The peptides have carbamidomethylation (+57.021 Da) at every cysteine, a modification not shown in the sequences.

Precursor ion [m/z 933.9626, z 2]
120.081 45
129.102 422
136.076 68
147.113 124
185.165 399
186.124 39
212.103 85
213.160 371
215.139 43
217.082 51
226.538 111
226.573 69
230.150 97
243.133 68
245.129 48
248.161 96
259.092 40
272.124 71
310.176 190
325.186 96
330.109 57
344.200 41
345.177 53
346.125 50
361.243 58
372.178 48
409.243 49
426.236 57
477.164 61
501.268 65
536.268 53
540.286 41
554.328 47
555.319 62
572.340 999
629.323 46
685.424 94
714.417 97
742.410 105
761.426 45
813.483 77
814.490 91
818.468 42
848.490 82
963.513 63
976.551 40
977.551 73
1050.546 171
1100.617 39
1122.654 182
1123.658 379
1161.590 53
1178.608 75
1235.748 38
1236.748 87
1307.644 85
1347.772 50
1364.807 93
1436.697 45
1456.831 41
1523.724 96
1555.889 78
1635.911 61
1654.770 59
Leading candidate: VIMSQ(deam)EQSDYIPNLTK
Posterior probability: 0.99
PTMs: deamidation on Q5
Elemental formula: C81H131N19O29S
Monoisotopic mass: 1865.9081 Da
Precursor error: +1.4 ppm
Explained intensity: 60%
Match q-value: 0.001
Taxon: Fervidobacterium pennivorans
Precursor neutral mass: 1865.911 Da
Peak annotations: 129.102 -> y1-H2O+, 136.076 -> imm(Y), 147.113 -> y1+, 185.165 -> a2+, 212.103 -> int(PN), 213.160 -> b2+, 215.139 -> int(LT), 217.082 -> int(SQ(deam)), 230.150 -> y2-H2O+, 248.161 -> y2+, 259.092 -> int(Q(deam)E), 325.186 -> int(IPN), 344.200 -> b3+, 346.125 -> int(SQ(deam)E), 361.243 -> y3+, 426.236 -> int(PNLT), 477.164 -> int(MSQ(deam)E), 554.328 -> y5-H2O+, 555.319 -> y5-NH3+, 572.340 -> y5+, 685.424 -> y6+, 848.490 -> y7+, 963.513 -> y8+, 1050.546 -> y9+, 1161.590 -> y10-NH3+, 1178.608 -> y10+, 1307.644 -> y11+, 1436.697 -> y12+, 1523.724 -> y13+, 1654.770 -> y14+

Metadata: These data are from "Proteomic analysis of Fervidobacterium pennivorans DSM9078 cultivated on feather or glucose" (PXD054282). The origin of the sample is Fervidobacterium pennivorans DSM 9078. Sample conditions: strain: DSM 9078; genome: CP003260. Protease used: trypsin. The mass spectrometer used for acquisition was Orbitrap Exploris 480.